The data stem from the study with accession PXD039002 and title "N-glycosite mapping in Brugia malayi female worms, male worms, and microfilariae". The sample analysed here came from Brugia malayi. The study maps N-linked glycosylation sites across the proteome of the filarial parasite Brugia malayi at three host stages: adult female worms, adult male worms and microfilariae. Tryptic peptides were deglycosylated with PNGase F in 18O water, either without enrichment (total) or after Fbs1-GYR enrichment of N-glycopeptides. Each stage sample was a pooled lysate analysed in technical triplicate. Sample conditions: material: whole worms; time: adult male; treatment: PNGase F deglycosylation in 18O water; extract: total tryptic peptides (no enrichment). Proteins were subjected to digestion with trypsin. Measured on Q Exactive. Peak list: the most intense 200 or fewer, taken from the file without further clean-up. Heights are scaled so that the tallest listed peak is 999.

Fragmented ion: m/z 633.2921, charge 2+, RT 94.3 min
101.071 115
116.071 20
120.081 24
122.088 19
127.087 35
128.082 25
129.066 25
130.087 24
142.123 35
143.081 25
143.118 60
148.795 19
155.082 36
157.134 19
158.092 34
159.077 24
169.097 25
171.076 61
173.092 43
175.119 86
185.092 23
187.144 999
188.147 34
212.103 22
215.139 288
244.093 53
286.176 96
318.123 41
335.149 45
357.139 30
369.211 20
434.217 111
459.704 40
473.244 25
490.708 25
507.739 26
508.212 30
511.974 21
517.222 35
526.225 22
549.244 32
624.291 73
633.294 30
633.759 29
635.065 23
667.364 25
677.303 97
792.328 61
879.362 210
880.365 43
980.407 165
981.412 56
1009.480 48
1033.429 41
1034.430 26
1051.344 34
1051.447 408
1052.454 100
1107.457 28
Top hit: TIATSDQDVC[Carbamidomethyl]R
Confidence: 99%
Alternatives: none in contention
Precursor mass error: -1.7 ppm
Matched intensity: 80%
Bonds covered: 9 of 10
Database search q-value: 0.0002
Assignments: a2 (187.144), y9 (1051.447), b2 (215.139), y7 (879.362), y8 (980.407), imm Q (101.071), y3 (434.217), y9 13C (1052.454), y5 (677.303), b3 (286.176), y1 (175.119), precursor-H2O 2+ (624.291), y6 (792.328), y8 13C (981.412), DQ internal (244.093), y2 (335.149), AT internal (173.092), y7 13C (880.365), y2-NH3 (318.123), y9-H2O (1033.429), AT-H2O internal (155.082), y9-H2O 2+ (517.222), y1-NH3 (158.092), a2 13C (188.147), y4 (549.244), precursor 2+ (633.294), y9-H2O 13C (1034.430), y8 2+ (490.708), y9 2+ (526.225), b4-H2O (369.211)